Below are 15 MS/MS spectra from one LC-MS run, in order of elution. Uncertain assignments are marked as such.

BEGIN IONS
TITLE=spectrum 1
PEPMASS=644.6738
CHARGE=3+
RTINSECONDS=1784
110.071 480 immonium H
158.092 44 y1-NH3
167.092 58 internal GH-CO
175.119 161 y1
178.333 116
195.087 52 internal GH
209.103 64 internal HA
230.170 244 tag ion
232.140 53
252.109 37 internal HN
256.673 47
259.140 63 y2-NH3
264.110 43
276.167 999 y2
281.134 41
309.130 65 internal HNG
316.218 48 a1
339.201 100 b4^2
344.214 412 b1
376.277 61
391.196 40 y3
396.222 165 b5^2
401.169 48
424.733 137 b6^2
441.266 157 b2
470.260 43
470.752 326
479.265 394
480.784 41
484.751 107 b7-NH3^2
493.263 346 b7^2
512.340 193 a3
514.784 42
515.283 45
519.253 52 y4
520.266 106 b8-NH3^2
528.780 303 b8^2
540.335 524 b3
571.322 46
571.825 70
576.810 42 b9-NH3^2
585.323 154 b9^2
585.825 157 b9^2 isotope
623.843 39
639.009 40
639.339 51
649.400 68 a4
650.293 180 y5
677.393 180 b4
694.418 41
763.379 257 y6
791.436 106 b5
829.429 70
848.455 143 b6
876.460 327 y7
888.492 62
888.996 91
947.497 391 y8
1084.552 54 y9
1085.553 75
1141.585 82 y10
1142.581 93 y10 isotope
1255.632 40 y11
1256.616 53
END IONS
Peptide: (tmt)-NPVHNGHALLMQDTR
How sure: secure
Formula: C79[13C]4H135N26[15N]O24S
Mass error: -0.1 ppm
Matched intensity: 79%
Bond coverage: 14 of 14
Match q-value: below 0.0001
Source protein: Bifunctional 3'-phosphoadenosine 5'-phosphosulfate synthase 2 (PAPSS2, O95340)

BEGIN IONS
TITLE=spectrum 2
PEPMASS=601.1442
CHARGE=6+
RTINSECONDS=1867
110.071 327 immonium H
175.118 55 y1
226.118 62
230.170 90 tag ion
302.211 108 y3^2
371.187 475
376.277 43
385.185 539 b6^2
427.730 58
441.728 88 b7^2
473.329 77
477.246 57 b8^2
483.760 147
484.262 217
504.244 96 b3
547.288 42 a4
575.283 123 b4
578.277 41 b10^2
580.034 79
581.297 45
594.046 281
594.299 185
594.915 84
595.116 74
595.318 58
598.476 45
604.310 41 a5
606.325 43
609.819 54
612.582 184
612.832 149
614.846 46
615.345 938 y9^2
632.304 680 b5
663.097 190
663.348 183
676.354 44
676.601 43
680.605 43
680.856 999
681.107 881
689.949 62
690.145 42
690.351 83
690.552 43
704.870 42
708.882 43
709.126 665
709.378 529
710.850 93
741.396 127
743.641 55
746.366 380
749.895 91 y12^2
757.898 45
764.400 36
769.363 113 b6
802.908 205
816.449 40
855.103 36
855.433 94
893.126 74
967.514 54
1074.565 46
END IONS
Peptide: (tmt)-C(cam)GGAGHIASDC(cam)K(tmt)FQRPGDPQSAQDK(tmt)AR
How sure: probable
Formula: C142[13C]12H248N45[15N]3O47S2
Mass error: -0.9 ppm
Matched intensity: 31%
Bond coverage: 11 of 26
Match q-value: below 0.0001
Source protein: Splicing factor 1 (SF1, Q15637)

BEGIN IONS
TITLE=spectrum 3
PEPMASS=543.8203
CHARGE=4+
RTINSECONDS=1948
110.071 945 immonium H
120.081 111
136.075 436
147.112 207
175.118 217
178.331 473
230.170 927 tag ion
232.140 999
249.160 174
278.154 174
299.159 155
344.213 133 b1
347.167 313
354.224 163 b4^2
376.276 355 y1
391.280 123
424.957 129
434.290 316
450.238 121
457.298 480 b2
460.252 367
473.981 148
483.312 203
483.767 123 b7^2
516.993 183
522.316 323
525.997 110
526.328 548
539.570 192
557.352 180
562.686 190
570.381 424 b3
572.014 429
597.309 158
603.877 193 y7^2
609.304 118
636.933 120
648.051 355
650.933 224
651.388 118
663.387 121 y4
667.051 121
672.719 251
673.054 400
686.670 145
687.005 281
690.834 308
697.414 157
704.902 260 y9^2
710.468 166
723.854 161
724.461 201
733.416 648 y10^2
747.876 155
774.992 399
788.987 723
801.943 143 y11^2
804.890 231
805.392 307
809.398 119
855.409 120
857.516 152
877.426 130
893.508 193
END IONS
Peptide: (tmt)-NIIHGSDSVK(tmt)SAEK(tmt)
How sure: secure
Formula: C86[13C]12H165N22[15N]3O29
Mass error: +0.1 ppm
Matched intensity: 28%
Bond coverage: 8 of 13
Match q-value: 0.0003

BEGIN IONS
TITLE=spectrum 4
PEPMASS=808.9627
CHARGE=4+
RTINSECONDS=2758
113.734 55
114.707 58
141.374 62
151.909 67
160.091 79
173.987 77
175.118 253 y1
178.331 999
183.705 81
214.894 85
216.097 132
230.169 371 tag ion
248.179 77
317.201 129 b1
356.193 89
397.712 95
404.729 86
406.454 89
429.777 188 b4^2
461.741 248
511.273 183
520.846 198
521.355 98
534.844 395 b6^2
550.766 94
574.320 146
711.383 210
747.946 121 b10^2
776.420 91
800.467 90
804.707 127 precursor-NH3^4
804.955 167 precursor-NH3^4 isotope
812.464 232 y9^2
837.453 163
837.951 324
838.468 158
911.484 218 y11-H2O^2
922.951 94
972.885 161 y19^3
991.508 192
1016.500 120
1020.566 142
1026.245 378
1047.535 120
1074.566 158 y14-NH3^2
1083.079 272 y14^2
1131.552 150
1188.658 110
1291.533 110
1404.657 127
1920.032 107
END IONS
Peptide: (tmt)-SPSK(tmt)PLPEVTDEYK(tmt)NDVK(tmt)NR
How sure: probable
Formula: C132[13C]16H242N32[15N]4O43
Mass error: -1.8 ppm
Matched intensity: 33%
Bond coverage: 6 of 19
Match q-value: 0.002
Source protein: Lupus La protein (SSB, P05455)

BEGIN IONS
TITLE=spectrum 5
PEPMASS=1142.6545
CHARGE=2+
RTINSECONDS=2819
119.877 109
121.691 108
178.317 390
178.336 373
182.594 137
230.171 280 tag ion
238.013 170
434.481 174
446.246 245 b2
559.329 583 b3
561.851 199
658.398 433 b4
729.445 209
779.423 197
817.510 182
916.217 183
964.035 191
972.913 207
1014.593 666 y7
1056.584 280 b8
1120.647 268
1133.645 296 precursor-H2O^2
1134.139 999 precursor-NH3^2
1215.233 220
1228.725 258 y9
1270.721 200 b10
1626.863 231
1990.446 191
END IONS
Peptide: (tmt)-SELVANNVTLPAGEQRK(tmt)
How sure: probable
Formula: C93[13C]8H172N26[15N]2O31
Mass error: -0.3 ppm
Matched intensity: 53%
Bond coverage: 5 of 16
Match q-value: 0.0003
Source protein: Lamina-associated polypeptide 2, isoform alpha (TMPO, P42166)

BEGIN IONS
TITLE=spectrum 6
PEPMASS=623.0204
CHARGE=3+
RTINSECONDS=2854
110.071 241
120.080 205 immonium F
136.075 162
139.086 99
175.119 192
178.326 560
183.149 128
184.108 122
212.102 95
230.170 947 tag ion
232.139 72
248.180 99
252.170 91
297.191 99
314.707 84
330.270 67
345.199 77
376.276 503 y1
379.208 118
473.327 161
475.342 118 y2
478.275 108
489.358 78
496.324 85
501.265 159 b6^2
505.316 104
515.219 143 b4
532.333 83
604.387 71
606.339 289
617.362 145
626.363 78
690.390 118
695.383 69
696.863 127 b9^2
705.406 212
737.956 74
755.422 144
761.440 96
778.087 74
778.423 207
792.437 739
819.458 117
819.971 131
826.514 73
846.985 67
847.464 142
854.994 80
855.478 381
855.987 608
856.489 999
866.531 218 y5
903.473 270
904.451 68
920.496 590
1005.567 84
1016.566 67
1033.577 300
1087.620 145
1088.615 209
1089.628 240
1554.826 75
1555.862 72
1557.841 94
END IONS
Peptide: (ac)-SRNDK(tmt)EPFFVK(tmt)
How sure: probable
Formula: C80[13C]8H137N19[15N]2O23
Mass error: -0.6 ppm
Matched intensity: 19%
Bond coverage: 4 of 10
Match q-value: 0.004
Source protein: DNA topoisomerase 2-binding protein 1 (TOPBP1, Q92547)

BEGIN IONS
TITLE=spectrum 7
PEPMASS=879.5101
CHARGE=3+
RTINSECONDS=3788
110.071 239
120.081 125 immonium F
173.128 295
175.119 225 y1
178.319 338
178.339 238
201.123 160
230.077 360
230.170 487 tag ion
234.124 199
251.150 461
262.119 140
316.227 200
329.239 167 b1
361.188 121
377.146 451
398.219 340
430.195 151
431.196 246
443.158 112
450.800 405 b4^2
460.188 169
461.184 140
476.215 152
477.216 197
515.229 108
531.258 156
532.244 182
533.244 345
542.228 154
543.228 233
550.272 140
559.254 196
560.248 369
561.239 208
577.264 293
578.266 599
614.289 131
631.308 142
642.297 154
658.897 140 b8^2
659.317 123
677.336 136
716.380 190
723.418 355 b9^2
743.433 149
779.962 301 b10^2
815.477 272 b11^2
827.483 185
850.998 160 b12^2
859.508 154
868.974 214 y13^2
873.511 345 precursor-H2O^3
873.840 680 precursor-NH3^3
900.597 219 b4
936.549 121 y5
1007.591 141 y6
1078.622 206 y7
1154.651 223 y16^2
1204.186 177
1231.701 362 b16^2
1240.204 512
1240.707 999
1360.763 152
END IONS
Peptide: (tmt)-VVK(tmt)DLSSEELAAFQK(tmt)ER
How sure: secure
Formula: C109[13C]12H201N26[15N]3O35
Mass error: -2.6 ppm
Matched intensity: 32%
Bond coverage: 8 of 16
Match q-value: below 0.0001
Source protein: Large ribosomal subunit protein uL11m (MRPL11, Q9Y3B7)

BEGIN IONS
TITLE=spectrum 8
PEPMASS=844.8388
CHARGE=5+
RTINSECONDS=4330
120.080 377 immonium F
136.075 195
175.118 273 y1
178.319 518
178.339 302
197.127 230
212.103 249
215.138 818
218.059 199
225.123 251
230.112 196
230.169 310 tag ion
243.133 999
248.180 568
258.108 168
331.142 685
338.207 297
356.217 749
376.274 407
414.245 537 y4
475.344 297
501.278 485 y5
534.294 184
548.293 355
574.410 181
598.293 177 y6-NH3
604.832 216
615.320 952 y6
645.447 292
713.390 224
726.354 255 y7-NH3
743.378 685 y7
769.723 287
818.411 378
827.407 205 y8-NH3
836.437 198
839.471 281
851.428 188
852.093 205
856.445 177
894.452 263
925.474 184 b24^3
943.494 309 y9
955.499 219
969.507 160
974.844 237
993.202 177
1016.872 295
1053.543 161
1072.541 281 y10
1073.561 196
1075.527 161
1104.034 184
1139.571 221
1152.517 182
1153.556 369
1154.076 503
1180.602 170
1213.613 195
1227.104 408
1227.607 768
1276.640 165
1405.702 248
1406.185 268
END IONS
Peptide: (tmt)-ELLLPNWQGSGSHGLTIAQRDDGVFVQEVTQNSPAAR
How sure: uncertain

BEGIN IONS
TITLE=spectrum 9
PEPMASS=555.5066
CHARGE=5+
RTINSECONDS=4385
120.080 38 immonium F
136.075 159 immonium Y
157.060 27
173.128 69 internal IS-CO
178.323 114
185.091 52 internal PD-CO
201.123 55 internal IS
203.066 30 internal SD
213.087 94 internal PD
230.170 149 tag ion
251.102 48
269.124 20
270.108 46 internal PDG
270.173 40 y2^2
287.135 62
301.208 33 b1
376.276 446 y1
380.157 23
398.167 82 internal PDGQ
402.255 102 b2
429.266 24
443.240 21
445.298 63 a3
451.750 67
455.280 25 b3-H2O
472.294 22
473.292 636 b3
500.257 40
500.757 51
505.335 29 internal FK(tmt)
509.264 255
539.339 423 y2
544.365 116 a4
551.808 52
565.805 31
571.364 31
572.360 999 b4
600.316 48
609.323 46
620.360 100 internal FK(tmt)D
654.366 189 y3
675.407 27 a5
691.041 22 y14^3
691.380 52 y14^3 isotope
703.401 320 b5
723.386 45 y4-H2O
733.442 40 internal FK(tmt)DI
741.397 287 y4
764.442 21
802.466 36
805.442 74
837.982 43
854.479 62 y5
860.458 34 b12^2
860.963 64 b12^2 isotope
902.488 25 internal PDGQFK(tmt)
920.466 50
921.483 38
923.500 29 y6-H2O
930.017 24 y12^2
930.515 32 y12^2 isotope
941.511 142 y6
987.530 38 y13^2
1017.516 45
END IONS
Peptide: (tmt)-ATAVMPDGQFK(tmt)DISLSDYK(tmt)
How sure: secure
Formula: C116[13C]12H204N25[15N]3O37S
Mass error: -0.4 ppm
Matched intensity: 80%
Bond coverage: 14 of 18
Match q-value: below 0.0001
Source protein: Peroxiredoxin-1 (PRDX1, Q06830)

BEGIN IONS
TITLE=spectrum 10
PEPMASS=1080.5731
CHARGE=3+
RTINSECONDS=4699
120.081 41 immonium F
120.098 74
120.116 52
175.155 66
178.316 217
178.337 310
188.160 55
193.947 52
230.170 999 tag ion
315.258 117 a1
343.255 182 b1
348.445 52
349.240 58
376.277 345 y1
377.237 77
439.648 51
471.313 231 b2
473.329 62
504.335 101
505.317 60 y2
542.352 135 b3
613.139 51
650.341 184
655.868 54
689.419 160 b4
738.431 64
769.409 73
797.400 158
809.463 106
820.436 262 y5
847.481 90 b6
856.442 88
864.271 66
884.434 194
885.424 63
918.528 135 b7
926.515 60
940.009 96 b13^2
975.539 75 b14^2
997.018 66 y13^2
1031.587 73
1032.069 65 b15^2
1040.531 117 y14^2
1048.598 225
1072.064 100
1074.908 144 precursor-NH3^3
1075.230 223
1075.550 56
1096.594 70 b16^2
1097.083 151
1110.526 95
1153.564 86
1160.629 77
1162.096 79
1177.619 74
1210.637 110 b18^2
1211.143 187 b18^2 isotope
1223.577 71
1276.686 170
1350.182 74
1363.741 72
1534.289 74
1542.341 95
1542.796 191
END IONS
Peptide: (tmt)-LQAFSAAIESC(cam)NK(tmt)ALELDSNNEK(tmt)
How sure: secure
Formula: C131[13C]12H234N33[15N]3O46S
Mass error: -4.2 ppm
Matched intensity: 46%
Bond coverage: 15 of 22
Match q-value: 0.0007
Source protein: Peptidyl-prolyl cis-trans isomerase FKBP4 (FKBP4, Q02790)
Likely also present: (tmt)-FGSEFSPELQASFQK(tmt) (2+, m/z 1080.57): 504.335 = y2; 738.431 = y4; 797.400 = b5; 884.434 = b6; 1110.526 = b8; 1363.741 = y10

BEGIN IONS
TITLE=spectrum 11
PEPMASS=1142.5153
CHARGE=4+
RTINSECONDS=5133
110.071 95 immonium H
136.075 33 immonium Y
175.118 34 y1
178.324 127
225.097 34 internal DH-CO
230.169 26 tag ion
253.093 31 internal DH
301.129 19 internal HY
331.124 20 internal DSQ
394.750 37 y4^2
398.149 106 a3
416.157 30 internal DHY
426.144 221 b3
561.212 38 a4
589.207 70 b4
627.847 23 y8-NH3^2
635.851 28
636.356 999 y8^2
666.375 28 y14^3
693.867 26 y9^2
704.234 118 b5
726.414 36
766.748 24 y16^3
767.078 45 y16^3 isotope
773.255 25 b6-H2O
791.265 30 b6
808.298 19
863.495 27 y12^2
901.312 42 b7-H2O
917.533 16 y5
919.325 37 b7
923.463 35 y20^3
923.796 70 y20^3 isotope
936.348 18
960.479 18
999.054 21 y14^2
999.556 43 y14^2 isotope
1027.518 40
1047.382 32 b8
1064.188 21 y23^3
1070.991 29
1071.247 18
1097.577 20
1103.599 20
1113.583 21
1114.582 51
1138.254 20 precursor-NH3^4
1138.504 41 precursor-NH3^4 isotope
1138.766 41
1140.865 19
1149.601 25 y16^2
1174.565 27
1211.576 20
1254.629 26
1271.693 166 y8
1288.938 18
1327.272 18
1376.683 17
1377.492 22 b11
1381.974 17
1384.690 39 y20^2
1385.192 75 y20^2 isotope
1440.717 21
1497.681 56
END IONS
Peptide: (ac)-MDHYDSQQTNDYMQPEEDWDRDLLLDPAWEK(tmt)QQR
How sure: secure
Formula: C194[13C]4H289N52[15N]O68S2
Mass error: -0.2 ppm
Matched intensity: 80%
Bond coverage: 16 of 33
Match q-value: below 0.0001
Source protein: Alpha-actinin-1 (ACTN1, P12814)

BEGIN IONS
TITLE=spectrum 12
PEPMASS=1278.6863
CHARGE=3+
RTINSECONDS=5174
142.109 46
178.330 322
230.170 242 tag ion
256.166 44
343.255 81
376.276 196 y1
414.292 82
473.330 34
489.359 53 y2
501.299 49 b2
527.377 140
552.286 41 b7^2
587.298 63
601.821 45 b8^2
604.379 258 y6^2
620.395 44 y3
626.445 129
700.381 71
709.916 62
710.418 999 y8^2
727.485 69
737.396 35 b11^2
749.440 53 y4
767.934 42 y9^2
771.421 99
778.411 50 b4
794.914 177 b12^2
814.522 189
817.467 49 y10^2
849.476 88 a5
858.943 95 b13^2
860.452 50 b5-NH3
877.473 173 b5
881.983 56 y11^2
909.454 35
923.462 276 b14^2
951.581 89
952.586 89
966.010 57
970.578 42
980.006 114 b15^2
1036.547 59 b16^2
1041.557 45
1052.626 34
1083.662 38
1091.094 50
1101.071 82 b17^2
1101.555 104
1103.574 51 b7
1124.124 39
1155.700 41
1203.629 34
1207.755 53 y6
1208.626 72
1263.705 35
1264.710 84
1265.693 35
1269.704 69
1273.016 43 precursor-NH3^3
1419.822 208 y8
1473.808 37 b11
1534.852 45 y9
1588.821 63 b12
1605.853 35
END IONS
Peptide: (tmt)-RDNYVPEVSALDQEIIEVDPDTK(tmt)EMLK(tmt)
How sure: secure
Formula: C160[13C]12H280N37[15N]3O55S
Mass error: -0.2 ppm
Matched intensity: 61%
Bond coverage: 19 of 26
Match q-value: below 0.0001
Source protein: Small ribosomal subunit protein eS17 (RPS17, P08708)

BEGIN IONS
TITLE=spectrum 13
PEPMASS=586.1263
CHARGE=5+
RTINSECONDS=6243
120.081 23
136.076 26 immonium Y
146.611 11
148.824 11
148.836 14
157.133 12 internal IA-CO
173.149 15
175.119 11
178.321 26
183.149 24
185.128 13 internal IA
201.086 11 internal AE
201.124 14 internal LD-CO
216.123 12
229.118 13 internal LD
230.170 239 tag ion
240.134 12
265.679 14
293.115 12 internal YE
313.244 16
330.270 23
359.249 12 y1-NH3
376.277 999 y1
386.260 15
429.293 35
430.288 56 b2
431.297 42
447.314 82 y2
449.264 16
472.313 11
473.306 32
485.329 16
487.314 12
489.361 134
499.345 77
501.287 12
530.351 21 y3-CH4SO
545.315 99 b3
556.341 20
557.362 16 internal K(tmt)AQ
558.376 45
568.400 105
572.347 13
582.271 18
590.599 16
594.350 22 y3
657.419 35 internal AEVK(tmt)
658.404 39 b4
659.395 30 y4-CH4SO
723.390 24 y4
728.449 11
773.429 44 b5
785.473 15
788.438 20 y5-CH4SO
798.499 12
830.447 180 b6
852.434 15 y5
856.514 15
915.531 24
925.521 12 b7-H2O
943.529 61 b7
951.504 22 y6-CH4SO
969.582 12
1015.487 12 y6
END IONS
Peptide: (tmt)-SLDLDGIIAEVK(tmt)AQYEEM(ox)AK(tmt)
How sure: secure
Formula: C121[13C]12H219N26[15N]3O41S
Mass error: -0.9 ppm
Matched intensity: 70%
Bond coverage: 12 of 19
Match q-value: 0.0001
Source protein: Keratin, type II cytoskeletal 7 (KRT7, P08729)

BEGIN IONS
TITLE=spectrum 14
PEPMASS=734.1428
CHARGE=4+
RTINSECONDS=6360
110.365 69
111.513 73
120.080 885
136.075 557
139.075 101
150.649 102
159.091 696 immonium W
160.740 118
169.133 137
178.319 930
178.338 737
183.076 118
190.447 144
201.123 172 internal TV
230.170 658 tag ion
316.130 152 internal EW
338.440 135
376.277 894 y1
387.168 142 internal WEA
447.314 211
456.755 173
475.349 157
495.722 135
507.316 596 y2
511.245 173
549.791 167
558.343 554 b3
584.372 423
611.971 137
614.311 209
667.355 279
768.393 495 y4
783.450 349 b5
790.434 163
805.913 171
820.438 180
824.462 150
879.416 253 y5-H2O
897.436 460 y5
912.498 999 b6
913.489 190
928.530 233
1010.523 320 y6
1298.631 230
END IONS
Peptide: (tmt)-IQSPQEWEAIQALTVLETC(cam)MK(tmt)
How sure: probable
Formula: C124[13C]8H215N29[15N]2O39S2
Mass error: -0.8 ppm
Matched intensity: 47%
Bond coverage: 8 of 20
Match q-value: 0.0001
Source protein: ADP-ribosylation factor-binding protein GGA1 (GGA1, Q9UJY5)

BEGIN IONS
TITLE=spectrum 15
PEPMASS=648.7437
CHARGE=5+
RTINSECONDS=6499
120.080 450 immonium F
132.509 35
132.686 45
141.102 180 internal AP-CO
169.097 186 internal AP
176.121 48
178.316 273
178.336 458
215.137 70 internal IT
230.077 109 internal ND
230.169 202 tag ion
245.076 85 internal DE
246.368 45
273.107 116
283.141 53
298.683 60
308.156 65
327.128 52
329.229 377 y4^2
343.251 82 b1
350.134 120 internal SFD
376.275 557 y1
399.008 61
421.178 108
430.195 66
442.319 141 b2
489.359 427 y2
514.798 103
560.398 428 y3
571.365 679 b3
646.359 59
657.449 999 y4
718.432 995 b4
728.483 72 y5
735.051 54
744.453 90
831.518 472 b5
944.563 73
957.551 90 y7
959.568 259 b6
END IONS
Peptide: (tmt)-IVEFLQSFDEITAMTGDGVNDAPALK(tmt)
How sure: probable
Formula: C139[13C]8H233N31[15N]2O46S
Mass error: -0.5 ppm
Matched intensity: 79%
Bond coverage: 12 of 25
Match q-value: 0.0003
Source protein: Sarcoplasmic/endoplasmic reticulum calcium ATPase 2 (ATP2A2, P16615)

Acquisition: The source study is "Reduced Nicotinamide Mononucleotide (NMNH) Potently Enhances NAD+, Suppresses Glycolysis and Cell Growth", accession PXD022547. The specimen is from Homo sapiens. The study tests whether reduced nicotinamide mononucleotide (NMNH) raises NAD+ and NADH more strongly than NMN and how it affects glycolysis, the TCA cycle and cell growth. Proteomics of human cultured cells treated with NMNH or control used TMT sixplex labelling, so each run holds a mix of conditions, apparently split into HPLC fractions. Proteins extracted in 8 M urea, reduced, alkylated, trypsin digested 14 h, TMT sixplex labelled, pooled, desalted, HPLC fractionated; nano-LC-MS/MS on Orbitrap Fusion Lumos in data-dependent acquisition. Conditions of this sample: material: cultured cells. Proteins were digested with trypsin. Instrument: Orbitrap Fusion Lumos, HCD.